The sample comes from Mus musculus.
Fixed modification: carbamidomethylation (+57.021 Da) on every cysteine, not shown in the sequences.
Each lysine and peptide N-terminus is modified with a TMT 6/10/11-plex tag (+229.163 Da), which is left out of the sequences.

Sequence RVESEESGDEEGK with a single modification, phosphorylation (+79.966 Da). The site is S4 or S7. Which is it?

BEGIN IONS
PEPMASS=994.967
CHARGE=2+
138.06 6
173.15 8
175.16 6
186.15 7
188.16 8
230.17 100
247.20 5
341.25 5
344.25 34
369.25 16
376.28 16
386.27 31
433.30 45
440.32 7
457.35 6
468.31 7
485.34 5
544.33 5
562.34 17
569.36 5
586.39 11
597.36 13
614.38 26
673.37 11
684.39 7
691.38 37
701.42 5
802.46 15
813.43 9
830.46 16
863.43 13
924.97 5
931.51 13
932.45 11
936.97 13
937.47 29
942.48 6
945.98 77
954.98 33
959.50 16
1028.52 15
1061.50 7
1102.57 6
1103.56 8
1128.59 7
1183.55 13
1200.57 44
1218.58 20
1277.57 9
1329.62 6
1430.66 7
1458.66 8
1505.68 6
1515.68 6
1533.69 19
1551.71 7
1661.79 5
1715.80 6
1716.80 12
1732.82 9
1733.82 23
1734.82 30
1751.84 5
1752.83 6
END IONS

Compatible with b4 at 701.42, b5 at 830.46 and b6 at 959.50: S7. Not compatible: S4. S7 carries the modification: RVESEES(ph)GDEEGK.

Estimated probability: 0.99
Explained peaks: y1 +K (376.28); y2 +G (433.30); y3 +E (562.34); y4 +E (691.38); y6 +GD (863.43); b1 +R (386.27); b2 +V (485.34); b3 +E (614.38); b4 +S (701.42); b5 +E (830.46); b6 +E (959.50); y3-H2O (544.33); y4-H2O (673.37); y7-H3PO4 (932.45); y8-H3PO4 (1061.50); y10-H3PO4 (1277.57); y12-H3PO4 (1505.68); b2-NH3 (468.31); b3-NH3 (597.36); b4-NH3 (684.39); b5-NH3 (813.43); b6-NH3 (942.48); b7-H3PO4 (1028.52); b9-H3PO4 (1200.57); b10-H3PO4 (1329.62); b11-H3PO4 (1458.66); b12-H3PO4 (1515.68); a2 (457.35); a3 (586.39); a5 (802.46); a6 (931.51); precursor-H3PO4^2+ (945.98); cleaved tag (230.17)